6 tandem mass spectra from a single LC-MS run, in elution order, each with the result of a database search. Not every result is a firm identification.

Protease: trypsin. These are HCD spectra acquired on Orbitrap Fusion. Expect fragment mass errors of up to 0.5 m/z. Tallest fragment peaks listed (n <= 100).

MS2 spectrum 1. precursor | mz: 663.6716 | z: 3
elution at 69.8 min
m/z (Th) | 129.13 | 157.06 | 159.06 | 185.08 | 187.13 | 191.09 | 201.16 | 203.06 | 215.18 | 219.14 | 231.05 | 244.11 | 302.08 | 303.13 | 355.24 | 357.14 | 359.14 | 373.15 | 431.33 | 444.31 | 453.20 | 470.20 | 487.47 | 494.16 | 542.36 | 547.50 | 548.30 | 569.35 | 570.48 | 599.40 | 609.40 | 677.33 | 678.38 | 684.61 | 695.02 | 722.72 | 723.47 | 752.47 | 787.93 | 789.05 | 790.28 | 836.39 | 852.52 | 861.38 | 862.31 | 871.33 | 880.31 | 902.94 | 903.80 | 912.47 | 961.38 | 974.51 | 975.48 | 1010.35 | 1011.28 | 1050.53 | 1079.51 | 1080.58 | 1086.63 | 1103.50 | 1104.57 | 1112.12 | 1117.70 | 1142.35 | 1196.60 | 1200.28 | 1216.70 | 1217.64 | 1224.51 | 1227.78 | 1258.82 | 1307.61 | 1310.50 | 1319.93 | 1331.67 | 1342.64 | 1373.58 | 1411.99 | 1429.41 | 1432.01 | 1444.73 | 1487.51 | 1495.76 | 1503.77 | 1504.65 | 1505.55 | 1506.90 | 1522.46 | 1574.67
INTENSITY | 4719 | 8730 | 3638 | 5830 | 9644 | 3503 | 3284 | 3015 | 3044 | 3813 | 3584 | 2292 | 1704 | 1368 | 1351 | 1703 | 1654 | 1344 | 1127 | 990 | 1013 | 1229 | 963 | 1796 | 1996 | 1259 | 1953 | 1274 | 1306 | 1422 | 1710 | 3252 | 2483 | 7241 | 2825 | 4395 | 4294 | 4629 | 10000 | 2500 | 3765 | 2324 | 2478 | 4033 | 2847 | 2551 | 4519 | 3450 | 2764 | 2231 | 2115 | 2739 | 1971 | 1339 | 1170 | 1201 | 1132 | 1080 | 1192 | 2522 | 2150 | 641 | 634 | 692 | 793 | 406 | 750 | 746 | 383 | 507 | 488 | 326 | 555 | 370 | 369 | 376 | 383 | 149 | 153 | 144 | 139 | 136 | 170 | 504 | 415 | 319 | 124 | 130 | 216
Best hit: ALTEAN(+0.98)GDIELAIENMRK 0.90
Explained intensity: 39% | Order taken from the database: A1-L2, N15-K18
Fragment annotation: 129.13 y1-H2O, 157.06 a2, 185.08 b2, 431.33 y7 2+, 548.30 y4, 677.33 y5, 695.02 y12 2+, 752.47 y13 2+, 787.93 y14 2+, 790.28 y6, 852.52 y15 2+, 861.38 y7, 862.31 y7 isotope, 902.94 y16 2+, 974.51 y8, 975.48 y8 isotope, 1103.50 y9, 1104.57 y9 isotope, 1216.70 y10, 1331.67 y11, 1503.77 y13, 1504.65 y13 isotope, 1574.67 y14

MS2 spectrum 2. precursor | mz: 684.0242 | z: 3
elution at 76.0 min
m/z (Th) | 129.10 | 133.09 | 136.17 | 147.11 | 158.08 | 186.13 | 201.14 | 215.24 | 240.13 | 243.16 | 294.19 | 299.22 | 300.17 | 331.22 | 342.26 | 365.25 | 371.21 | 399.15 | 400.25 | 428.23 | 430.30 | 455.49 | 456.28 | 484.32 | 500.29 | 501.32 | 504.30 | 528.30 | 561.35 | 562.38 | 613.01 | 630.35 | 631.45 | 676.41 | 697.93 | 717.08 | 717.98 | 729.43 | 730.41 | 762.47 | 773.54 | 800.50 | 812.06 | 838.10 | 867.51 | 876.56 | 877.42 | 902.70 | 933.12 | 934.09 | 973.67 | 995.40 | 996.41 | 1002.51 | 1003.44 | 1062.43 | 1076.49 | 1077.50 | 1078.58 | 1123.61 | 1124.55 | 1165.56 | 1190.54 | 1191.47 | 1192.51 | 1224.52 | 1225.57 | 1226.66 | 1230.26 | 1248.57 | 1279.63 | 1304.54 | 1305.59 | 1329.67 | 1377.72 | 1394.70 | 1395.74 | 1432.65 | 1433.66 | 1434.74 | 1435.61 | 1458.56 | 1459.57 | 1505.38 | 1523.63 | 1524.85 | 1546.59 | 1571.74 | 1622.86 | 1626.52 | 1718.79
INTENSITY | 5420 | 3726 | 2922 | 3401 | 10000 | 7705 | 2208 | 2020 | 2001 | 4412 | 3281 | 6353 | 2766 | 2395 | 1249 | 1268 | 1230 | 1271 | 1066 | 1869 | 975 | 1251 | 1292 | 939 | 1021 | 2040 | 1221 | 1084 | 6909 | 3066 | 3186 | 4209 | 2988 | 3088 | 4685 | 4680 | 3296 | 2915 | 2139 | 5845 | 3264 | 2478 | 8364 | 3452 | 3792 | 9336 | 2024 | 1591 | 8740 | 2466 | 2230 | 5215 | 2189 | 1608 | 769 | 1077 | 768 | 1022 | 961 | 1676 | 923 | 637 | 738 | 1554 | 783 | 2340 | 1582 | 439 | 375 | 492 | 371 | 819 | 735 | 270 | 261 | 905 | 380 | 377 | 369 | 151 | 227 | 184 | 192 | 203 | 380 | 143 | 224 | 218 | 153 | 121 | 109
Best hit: NALEVEGLTKGFDN(+0.98)GPLFK 0.99
Explained intensity: 55% | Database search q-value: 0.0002 | Order taken from the database: N1-A2, G7-L8, G11-F12, P16-L17
Fragment annotation: 129.10 y1-H2O, 147.11 y1, 158.08 a2, 186.13 b2, 294.19 y2, 299.22 b3, 428.23 b4, 455.49 b9-H2O 2+, 504.30 y4, 528.30 b10 2+, 561.35 y5, 613.01 y11 2+, 630.35 b12 2+, 676.41 y6, 697.93 y13 2+, 762.47 y14 2+, 812.06 y15 2+, 876.56 y16 2+, 933.12 y17 2+, 995.40 y9, 996.41 y9 isotope, 1123.61 y10, 1124.55 y10 isotope, 1224.52 y11, 1225.57 y11 isotope, 1377.72 y13-NH3, 1394.70 y13, 1395.74 y13 isotope, 1622.86 y15

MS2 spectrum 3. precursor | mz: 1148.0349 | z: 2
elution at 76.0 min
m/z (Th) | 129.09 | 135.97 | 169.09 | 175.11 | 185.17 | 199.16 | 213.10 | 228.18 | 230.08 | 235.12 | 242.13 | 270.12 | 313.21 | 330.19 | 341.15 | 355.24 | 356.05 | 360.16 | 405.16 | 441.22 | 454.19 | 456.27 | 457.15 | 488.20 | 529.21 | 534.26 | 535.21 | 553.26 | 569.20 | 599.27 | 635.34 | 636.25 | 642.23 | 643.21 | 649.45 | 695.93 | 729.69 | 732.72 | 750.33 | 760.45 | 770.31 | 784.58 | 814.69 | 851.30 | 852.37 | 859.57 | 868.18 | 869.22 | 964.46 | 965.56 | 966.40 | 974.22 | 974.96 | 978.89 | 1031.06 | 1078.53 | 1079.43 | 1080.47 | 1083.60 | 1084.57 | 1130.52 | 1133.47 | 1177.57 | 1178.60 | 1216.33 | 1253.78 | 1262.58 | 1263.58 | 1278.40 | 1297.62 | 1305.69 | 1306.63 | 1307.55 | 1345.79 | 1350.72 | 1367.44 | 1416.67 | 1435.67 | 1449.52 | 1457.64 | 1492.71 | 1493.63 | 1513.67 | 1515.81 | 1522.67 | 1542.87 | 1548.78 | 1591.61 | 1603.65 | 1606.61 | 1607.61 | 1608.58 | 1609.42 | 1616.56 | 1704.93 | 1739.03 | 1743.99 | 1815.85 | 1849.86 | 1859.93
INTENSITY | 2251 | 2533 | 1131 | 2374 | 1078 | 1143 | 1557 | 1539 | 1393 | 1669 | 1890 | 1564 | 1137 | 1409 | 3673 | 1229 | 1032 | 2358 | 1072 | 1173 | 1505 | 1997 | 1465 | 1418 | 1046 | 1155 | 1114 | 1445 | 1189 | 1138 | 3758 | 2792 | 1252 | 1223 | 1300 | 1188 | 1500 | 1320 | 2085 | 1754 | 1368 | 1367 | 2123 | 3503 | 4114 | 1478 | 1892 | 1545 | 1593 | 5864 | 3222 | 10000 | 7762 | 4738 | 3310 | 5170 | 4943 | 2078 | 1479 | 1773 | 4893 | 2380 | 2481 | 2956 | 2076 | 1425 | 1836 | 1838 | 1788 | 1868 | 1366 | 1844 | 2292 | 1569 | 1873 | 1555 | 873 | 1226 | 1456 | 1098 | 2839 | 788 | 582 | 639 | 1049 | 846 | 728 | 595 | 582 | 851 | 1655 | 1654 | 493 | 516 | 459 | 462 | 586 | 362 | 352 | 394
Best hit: FSLPDQDGEQVN(+0.98)LTDFQGQR 0.55; else FSLPDQDGEQ(+0.98)VNLTDFQGQR 0.35
The peaks do not settle the modification site.
Fragment annotation, assuming the first: 175.11 y1, 235.12 b2, 330.19 b3-H2O, 360.16 y3, 488.20 y4, 635.34 y5, 750.33 y6, 851.30 y7, 964.46 y8, 965.56 y17-H2O 2+, 974.22 y17 2+, 1031.06 y18 2+, 1178.60 y10, 1306.63 y11, 1416.67 a13, 1435.67 y12, 1492.71 y13, 1493.63 y13 isotope, 1607.61 y14, 1608.58 y14 isotope

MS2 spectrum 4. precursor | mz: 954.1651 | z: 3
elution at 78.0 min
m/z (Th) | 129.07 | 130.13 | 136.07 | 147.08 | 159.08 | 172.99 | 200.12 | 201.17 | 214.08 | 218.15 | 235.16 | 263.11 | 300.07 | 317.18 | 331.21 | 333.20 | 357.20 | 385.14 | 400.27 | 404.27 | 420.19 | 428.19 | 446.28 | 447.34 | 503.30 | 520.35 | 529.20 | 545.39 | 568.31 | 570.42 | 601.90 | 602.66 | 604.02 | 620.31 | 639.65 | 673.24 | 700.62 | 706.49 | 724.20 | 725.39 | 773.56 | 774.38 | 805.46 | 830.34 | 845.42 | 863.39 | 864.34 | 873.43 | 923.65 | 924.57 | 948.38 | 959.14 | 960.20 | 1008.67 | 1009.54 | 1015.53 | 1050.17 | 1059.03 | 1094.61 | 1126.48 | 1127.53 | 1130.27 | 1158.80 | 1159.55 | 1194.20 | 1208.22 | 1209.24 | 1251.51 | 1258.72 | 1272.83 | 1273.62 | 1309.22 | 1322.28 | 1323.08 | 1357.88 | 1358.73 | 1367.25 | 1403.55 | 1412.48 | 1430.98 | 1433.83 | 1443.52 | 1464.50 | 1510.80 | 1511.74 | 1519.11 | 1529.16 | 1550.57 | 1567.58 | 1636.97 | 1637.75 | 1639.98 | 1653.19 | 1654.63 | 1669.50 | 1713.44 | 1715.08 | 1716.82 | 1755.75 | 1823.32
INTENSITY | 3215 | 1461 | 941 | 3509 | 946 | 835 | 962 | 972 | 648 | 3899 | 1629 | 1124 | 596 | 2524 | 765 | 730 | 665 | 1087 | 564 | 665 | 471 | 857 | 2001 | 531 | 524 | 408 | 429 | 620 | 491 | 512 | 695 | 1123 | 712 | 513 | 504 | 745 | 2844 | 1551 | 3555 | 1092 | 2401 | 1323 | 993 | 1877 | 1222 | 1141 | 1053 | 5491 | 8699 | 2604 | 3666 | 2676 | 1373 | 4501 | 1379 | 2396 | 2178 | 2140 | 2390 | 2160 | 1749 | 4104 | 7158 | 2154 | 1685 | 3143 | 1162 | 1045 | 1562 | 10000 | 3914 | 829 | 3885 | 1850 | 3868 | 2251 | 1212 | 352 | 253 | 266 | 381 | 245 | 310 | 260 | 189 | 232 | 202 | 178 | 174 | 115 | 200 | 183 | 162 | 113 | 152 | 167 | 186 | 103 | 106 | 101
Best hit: (+42.01)-AGDEGKLFGSIGTRDIADAVTAAGVEVAK 0.15; else AGDEGK(+42.01)LFGSIGTRDIADAVTAAGVEVAK 0.10
The peaks do not settle the modification site.
Fragment annotation, assuming the first: 129.07 y1-H2O, 147.08 y1, 159.08 y3 2+, 200.12 y2-H2O, 201.17 y2-NH3, 218.15 y2, 300.07 y3-NH3, 317.18 y3, 357.20 b7 2+, 428.19 y4-H2O, 446.28 y4, 447.34 y4 isotope, 545.39 y5, 639.65 b19 3+, 673.24 y7, 706.49 y15-H2O 2+ or b21 3+, 830.34 b16 2+, 845.42 y9, 863.39 y18-H2O 2+, 923.65 b18 2+, 948.38 precursor-H2O 3+, 959.14 b19 2+, 1008.67 b20 2+, 1015.53 y11, 1050.17 b21-H2O 2+, 1059.03 b21 2+, 1094.61 b22 2+, 1130.27 b23 2+, 1158.80 b24 2+, 1208.22 b25 2+, 1272.83 b26 2+, 1322.28 b27 2+, 1357.88 b28 2+

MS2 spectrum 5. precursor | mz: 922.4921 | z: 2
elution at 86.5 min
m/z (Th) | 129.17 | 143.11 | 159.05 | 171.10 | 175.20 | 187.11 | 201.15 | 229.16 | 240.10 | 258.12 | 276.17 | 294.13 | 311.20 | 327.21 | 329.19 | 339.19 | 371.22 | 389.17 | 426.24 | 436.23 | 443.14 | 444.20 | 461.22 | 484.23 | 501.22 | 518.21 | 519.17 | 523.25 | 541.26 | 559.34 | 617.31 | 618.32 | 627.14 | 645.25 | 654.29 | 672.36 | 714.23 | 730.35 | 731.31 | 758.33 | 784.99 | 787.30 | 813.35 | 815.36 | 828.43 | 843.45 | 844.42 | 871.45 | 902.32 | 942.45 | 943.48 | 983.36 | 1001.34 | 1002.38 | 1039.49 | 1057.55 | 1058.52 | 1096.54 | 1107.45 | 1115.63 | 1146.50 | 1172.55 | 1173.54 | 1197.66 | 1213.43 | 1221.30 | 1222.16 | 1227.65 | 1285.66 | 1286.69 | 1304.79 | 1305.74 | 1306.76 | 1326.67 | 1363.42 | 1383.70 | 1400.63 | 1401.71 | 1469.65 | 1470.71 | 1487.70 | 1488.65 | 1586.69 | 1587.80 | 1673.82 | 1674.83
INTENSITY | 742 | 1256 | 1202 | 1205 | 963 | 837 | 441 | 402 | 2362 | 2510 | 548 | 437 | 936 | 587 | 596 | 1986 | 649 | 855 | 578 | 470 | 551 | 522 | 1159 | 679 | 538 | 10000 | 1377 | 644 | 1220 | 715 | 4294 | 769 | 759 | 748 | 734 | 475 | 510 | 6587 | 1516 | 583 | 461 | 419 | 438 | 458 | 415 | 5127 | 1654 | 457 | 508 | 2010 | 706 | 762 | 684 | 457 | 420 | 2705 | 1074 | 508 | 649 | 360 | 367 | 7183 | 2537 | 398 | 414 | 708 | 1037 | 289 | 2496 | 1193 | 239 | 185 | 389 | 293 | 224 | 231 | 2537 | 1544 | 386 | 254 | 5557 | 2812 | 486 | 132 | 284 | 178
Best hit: GLSVSDIDDVILVGGQTR 0.99
Explained intensity: 82% | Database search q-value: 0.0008 | Cleavage: one end was not made by the enzyme | Order taken from the database: G1-L2, G15-Q16
Fragment annotation: 143.11 a2, 171.10 b2, 175.20 y1, 240.10 b3-H2O, 258.12 b3, 276.17 y2, 329.19 a4, 339.19 b4-H2O, 426.24 b5-H2O, 443.14 y4-H2O, 461.22 y4, 501.22 y5-NH3, 518.21 y5, 519.17 y5 isotope, 541.26 b6-H2O, 559.34 b6, 617.31 y6, 618.32 y6 isotope, 654.29 b7-H2O, 672.36 b7, 730.35 y7, 731.31 y7 isotope, 787.30 b8, 828.43 y16-H2O 2+, 843.45 y8, 844.42 y8 isotope, 902.32 b9, 942.45 y9, 943.48 y9 isotope, 983.36 b10-H2O, 1001.34 b10, 1002.38 b10 isotope, 1039.49 y10-H2O, 1057.55 y10, 1058.52 y10 isotope, 1096.54 b11-H2O, 1172.55 y11, 1173.54 y11 isotope, 1227.65 b12, 1285.66 y12, 1286.69 y12 isotope, 1326.67 b13, 1400.63 y13, 1401.71 y13 isotope, 1469.65 y14-H2O, 1487.70 y14, 1488.65 y14 isotope, 1586.69 y15, 1587.80 y15 isotope, 1673.82 y16, 1674.83 y16 isotope

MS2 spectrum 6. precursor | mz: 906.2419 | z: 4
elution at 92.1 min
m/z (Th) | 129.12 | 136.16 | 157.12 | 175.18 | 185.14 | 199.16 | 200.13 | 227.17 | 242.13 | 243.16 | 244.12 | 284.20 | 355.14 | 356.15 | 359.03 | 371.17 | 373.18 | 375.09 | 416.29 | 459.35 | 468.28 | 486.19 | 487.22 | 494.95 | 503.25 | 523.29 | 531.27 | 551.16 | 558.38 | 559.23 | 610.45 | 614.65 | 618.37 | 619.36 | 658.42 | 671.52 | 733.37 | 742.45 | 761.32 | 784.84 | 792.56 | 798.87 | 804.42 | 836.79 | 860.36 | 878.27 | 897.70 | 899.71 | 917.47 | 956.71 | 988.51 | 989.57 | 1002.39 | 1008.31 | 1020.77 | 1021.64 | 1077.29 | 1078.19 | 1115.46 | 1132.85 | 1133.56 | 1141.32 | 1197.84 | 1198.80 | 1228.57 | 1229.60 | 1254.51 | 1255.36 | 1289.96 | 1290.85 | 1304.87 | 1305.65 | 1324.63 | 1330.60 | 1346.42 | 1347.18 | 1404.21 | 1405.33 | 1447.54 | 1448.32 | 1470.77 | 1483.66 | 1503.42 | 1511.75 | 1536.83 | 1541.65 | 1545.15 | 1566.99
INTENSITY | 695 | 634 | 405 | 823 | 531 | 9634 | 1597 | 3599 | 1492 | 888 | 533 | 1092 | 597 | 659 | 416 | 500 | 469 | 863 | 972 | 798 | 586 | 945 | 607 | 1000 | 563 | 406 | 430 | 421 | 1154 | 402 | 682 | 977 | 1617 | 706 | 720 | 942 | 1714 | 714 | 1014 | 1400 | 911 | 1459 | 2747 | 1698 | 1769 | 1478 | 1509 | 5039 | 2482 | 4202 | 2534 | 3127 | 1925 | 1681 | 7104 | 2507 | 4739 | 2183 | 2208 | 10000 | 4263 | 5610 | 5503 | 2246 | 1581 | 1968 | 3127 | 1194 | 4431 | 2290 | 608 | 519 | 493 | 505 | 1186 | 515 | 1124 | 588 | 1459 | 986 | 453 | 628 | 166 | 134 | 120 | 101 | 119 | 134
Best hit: LIGSDDQSDIALLQIQNPSK(+42.01)LTQIAIADSDKLR 0.70
Fragment annotation: 157.12 y1-H2O, 175.18 y1, 199.16 a2, 227.17 b2, 284.20 b3, 371.17 b4, 416.29 y3, 459.35 y8 2+, 468.28 b5-H2O, 486.19 b5, 494.95 y9 2+, 531.27 y4, 558.38 b11 2+, 618.37 y5, 619.36 y5 isotope, 671.52 b13 2+, 733.37 y6, 761.32 y20 3+, 798.87 y21 3+, 804.42 y7, 836.79 y22 3+, 860.36 y23 3+, 899.71 y16 2+, 917.47 y8, 956.71 y17 2+, 988.51 y9, 1020.77 y18 2+, 1077.29 y19 2+, 1115.46 b11, 1132.85 y31 3+, 1141.32 y20 2+, 1197.84 y21 2+, 1228.57 b12, 1229.60 y11, 1254.51 y22 2+, 1289.96 y23 2+, 1324.63 b13-NH3, 1330.60 y12, 1346.42 y24 2+, 1404.21 y25 2+, 1447.54 y26 2+